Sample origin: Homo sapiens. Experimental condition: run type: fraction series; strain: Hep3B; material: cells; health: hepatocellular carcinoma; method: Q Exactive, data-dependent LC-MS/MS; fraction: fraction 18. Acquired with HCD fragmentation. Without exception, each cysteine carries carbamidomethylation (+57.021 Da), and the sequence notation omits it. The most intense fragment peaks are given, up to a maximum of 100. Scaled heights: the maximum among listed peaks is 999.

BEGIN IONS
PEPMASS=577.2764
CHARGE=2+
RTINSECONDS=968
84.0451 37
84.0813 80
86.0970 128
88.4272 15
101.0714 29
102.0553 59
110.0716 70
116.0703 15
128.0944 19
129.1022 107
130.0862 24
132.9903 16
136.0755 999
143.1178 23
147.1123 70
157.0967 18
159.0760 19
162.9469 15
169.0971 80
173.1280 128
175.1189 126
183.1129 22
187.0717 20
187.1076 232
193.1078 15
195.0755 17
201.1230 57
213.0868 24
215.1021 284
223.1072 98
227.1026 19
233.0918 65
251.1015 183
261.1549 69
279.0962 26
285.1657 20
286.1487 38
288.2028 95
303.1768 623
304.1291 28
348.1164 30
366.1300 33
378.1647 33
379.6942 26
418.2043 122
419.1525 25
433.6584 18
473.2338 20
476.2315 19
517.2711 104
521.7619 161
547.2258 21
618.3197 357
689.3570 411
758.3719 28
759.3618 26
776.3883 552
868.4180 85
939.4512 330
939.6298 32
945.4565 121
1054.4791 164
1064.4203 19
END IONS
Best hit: VDYSATVDQR
Match confidence: firm
Modifications: none
Calculated mass: 1152.5411 Da
Precursor mass error: -2.5 ppm
Backbone bonds with an ion: 9 of 9
Protein: 26S proteasome non-ATPase regulatory subunit 12 (PSMD12, O00232)
Protein's organism: Homo sapiens
Peak assignments:
- 84.05: imm(Q-NH3)
- 101.07: imm(Q)
- 136.08: imm(Y)
- 159.08: int SA
- 173.13: int TV-CO
- 175.12: y1
- 183.11: int TV-H2O
- 187.11: a2
- 201.12: int TV
- 215.10: b2
- 223.11: int YS-CO
- 233.09: int YS-H2O
- 251.10: int YS
- 279.10: int DY
- 285.17: y2-H2O
- 286.15: y2-NH3
- 303.18: y2
- 348.12: int DYS-H2O
- 366.13: int DYS
- 378.16: b3
- 379.69: y7-H2O++
- 418.20: y3
- 517.27: y4
- 618.32: y5
- 689.36: y6
- 758.37: y7-H2O
- 759.36: y7-NH3
- 776.39: y7
- 939.45: y8
- 1054.48: y9